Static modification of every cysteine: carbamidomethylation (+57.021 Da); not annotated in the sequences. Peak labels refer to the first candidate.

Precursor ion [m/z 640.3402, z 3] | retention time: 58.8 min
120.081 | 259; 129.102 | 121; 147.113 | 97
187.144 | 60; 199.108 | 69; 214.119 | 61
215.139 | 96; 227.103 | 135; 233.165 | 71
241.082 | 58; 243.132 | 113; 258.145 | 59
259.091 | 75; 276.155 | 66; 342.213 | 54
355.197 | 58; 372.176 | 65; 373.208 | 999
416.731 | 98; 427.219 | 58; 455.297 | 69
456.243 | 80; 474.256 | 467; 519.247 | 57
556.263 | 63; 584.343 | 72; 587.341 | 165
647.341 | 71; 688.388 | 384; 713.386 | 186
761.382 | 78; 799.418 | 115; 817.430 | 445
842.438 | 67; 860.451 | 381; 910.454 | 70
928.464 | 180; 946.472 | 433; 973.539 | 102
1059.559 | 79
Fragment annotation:
ion	m/z
y1	147.113
y2	276.155
y3	373.208
y4	474.256
y5	587.341
y6	688.388
y7	817.430
y8	946.472
y9	1059.559
b2	214.119
b3	342.213
b4	455.297
b5	584.343
b6	713.386
b7	860.451
b8	973.539
y1-H2O	129.102
y2-H2O	258.145
y3-H2O	355.197
y4-H2O	456.243
y7-H2O	799.418
y8-H2O	928.464
b7-H2O	842.438
int TL-CO	187.144
int TP	199.108
int TL	215.139
int PE	227.103
int EE-H2O	241.082
int IE	243.132
int EE	259.091
int IEE	372.176
int IEEF	519.247
immonium F	120.081
Candidate sequences:
#1 VNKIEEFLEETLTPEK (firm, 99%)
Modifications: none | Calculated monoisotopic mass: 1917.9935 Da | Backbone bonds with an ion: 14 of 15 | Source protein: Chloride intracellular channel protein 5 (CLIC5, Q9NZA1) | Protein's organism: Homo sapiens

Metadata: The biological material was derived from Homo sapiens. Peptides were fragmented with HCD.